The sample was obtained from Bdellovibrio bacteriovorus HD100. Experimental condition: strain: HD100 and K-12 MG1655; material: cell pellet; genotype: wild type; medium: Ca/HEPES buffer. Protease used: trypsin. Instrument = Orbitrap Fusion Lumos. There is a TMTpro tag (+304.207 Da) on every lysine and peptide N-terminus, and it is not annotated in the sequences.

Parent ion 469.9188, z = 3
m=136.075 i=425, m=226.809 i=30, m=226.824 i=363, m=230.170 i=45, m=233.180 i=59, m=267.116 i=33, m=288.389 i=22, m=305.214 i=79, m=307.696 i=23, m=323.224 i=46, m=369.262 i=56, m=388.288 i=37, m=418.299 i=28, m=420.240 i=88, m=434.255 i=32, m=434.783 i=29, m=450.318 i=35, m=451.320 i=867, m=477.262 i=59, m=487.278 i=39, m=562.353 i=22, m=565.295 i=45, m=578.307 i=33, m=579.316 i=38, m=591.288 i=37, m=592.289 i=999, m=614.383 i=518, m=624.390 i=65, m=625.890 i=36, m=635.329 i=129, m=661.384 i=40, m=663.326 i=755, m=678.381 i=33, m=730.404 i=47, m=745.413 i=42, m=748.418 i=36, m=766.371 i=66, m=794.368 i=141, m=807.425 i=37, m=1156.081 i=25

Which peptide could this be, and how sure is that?
1. DGDAMYK, near certain, 99%

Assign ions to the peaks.
451.320 y1, 614.383 y2, 307.696 y2 2+, 420.240 b1, 477.262 b2, 592.289 b3, 663.326 b4, 794.368 b5, 635.329 a4, 766.371 a5, 136.075 immonium Y, 305.214 intact tag

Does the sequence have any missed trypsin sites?
Count: 0.

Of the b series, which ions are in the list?
b1, b2, b3, b4 and b5.

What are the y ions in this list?
y1 and y2.

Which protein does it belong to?
TIGR03545 family protein (Bd2946, Q6MJ40), residues 257 to 263.